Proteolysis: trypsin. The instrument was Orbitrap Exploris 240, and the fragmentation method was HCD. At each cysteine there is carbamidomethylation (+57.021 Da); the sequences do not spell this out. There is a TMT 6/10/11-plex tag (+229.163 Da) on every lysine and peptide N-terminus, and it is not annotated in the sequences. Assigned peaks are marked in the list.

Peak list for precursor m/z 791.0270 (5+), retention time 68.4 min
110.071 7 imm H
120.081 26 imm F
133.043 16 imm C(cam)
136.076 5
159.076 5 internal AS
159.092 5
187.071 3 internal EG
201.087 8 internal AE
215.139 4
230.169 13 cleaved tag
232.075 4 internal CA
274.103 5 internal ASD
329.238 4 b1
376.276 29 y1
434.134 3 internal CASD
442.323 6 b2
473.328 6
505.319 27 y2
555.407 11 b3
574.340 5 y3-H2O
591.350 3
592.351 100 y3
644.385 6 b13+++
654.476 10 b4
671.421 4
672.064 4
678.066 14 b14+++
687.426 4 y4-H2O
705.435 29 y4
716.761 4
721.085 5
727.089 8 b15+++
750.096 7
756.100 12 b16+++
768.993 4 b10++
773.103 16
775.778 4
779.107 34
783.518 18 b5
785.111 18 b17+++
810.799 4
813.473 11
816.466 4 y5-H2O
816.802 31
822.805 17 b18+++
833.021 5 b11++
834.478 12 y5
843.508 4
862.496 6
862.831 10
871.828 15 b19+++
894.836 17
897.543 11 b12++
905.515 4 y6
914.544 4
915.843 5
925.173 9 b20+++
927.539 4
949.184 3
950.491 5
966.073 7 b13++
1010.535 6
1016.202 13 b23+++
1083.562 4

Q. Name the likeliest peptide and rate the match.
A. VLIVEPEGIKQEHTFSSLFCASDAEISEK [almost certain, 99%]
Apparently also in the isolation window: AVLDVAETGTEAAAATGVIGGIR (3+), giving y7 671.421, y9 843.508, y10 914.544, b7 927.539